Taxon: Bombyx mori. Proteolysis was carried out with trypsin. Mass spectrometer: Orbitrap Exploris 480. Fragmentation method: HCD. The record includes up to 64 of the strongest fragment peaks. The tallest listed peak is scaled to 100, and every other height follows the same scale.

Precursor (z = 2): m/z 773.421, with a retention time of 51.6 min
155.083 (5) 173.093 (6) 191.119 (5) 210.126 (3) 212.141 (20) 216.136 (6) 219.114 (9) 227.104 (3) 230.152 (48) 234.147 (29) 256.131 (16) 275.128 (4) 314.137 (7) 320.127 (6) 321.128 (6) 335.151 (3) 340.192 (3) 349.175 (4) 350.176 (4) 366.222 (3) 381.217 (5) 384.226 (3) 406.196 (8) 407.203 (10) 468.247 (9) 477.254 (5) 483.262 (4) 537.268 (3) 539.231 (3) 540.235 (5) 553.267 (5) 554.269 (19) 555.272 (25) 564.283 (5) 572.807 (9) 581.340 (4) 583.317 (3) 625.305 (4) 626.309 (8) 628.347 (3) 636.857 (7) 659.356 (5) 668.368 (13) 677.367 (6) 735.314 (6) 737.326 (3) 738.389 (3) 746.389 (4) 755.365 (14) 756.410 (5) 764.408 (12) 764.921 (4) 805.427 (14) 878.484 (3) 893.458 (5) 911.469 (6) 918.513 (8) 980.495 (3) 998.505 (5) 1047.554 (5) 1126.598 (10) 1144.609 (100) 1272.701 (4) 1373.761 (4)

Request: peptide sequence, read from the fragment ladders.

The 2+ precursor at m/z 773.421 corresponds to a neutral mass of 1544.827 Da.

From the C-terminus, the y series, with water plus one proton (19.018) as its origin:
y2 234.147: +215.129 = a gap (could be K + S, in either order)
y3 381.217: +147.070 = F
y4 468.247: +87.030 = S
y5 581.340: +113.093 = L/I
y6 668.368: +87.028 = S
y7 805.427: +137.059 = H
y8 918.513: +113.086 = L/I
y9 1047.554: +129.041 = E
y10 1144.609: +97.055 = P
y11 1272.701: +128.092 = K
y12 1373.761: +101.060 = T
Beyond the last y ion, up to the whole peptide (MH+): 172.07 = a gap (could be A + T, in either order)

b ions, from the N-terminus, starting at a proton (1.007):
b2 173.093: +172.086 = a gap (could be A + T, in either order)
b 878.484: +705.391 = a gap, left open

The steps fix [172.086 Da]TKPELHSLSF[215.129 Da], where a mass stands for residues that they leave open. L is written for L/I.

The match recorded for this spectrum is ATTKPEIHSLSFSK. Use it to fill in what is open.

172.086 Da is AT, whose residues add up to 172.085.
215.129 Da is SK, whose residues add up to 215.127.
Whole peptide: calculated 1544.820 Da, measured 1544.827.

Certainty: 0.99
Peak assignments: 234.15 is y2; 381.22 is y3; 468.25 is y4; 581.34 is y5; 668.37 is y6; 805.43 is y7; 918.51 is y8; 1047.55 is y9; 1144.61 is y10; 572.81 is y10++; 1272.70 is y11; 636.86 is y11++; 1373.76 is y12; 173.09 is b2; 878.48 is b8; 483.26 is b9++; 583.32 is b11++; 216.14 is y2-H2O; 1126.60 is y10-H2O; 628.35 is y11-NH3++; 155.08 is b2-H2O; 256.13 is b3-H2O; 384.23 is b4-H2O; 212.14 is int TK-H2O; 227.10 is int PE; 230.15 is int TK; 340.19 is int PEI; 564.28 is int PEIHS; 677.37 is int PEIHSL